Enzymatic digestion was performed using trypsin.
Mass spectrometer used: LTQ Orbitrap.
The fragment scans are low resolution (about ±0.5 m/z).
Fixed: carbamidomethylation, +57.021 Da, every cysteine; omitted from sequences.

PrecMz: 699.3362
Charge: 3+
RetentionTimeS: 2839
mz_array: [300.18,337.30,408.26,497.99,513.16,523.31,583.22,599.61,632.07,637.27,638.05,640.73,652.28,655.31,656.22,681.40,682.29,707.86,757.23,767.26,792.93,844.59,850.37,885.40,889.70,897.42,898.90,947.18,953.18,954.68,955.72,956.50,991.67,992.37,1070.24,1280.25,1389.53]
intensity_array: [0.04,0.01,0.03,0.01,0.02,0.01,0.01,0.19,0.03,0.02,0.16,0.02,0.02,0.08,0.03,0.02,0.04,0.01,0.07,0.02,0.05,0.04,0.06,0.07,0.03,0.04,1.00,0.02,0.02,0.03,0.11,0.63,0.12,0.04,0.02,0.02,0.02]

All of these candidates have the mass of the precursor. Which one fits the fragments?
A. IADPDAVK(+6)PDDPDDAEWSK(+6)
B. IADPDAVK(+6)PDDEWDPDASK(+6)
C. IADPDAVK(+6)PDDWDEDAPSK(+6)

Option C. The b and y ions that match come to 14 for A, 17 for B and 19 for C.

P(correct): 99%
Marked peaks: y4 = 408.26, y5 = 523.31, y6 = 652.28, y7 = 767.26, y11^2 = 640.73, y13^2 = 757.23, y14^2 = 792.93, y15^2 = 850.37, y16^2 = 898.90, y16^3 = 599.61, y17^2 = 956.50, y17^3 = 638.05, y18^2 = 991.67, b3 = 300.18, b6 = 583.22, b7 = 682.29